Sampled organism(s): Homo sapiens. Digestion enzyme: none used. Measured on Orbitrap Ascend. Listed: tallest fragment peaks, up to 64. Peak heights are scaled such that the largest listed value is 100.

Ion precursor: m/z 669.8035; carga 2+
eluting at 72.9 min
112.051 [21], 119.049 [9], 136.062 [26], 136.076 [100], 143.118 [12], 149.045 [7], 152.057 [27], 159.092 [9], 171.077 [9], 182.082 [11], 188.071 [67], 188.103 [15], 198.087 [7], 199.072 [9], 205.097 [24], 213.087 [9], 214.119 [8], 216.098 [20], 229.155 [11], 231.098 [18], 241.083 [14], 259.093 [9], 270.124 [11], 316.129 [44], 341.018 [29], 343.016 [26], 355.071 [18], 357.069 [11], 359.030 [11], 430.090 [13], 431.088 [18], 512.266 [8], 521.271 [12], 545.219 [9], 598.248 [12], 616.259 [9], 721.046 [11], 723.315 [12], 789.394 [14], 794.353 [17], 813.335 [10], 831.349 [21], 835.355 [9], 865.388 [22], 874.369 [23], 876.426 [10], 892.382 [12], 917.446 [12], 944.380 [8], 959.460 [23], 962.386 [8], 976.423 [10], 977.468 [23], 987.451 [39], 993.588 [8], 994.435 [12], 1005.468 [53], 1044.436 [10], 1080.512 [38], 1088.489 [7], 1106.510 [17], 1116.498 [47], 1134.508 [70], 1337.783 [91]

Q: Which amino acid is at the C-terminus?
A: The residue is tryptophan (W).

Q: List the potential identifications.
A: EEYQREGIEW (99%)

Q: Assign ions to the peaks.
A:
- immonium Y, 136.076
- immonium W, 159.092
- y1, 205.097
- a2, 231.098
- b2-H2O, 241.083
- b2, 259.093
- y2-H2O, 316.129
- y6, 789.394
- b6, 835.355
- b7-H2O, 874.369
- b7, 892.382
- y7, 917.446
- a8, 977.468
- b8-H2O, 987.451
- b8, 1005.468
- y8, 1080.512
- a9, 1106.510
- b9-H2O, 1116.498
- b9, 1134.508

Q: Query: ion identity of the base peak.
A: Identity of m/z 136.076: immonium Y - the immonium ion of tyrosine.